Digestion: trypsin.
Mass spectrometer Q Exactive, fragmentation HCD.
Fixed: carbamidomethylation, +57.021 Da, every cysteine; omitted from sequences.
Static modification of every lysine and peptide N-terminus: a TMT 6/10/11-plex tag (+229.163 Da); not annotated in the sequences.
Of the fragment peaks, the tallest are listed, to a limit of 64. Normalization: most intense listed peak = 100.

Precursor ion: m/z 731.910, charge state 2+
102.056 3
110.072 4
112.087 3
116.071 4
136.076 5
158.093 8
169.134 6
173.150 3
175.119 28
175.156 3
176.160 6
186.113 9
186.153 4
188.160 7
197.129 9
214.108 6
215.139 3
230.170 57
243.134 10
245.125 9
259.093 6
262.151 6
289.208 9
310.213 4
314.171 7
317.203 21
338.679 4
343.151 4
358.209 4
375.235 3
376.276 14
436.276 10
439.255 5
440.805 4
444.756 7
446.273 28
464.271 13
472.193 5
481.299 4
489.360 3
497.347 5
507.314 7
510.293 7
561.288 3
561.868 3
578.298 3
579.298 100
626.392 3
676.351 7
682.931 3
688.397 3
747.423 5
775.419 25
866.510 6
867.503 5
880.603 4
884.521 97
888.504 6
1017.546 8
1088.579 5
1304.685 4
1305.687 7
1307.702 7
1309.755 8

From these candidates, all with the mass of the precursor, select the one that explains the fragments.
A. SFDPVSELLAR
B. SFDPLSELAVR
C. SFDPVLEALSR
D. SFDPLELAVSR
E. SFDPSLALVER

C, namely SFDPVLEALSR. Matching b and y ions: 8 for A, 6 for B, 14 for C, 7 for D and 6 for E.

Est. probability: 0.99
Labelled peaks:
ion	m/z
y1	175.119
y2	262.151
y3	375.235
y4	446.273
y6	688.397
y8	884.521
b1	317.203
b2	464.271
b3	579.298
b4	676.351
b5	775.419
b6	888.504
b7	1017.546
b8	1088.579
y1-NH3	158.093
y2-NH3	245.125
y3-NH3	358.209
y8-H2O	866.510
b3-H2O	561.288
a1	289.208
a2	436.276
a5	747.423
int PV-CO	169.134
int PV	197.129
int LE-CO	215.139
int LE	243.134
int PVL	310.213
int LEA	314.171
int PVLE	439.255
int PVLEA	510.293
imm E	102.056
imm R-NH3	112.087
cleaved tag	230.170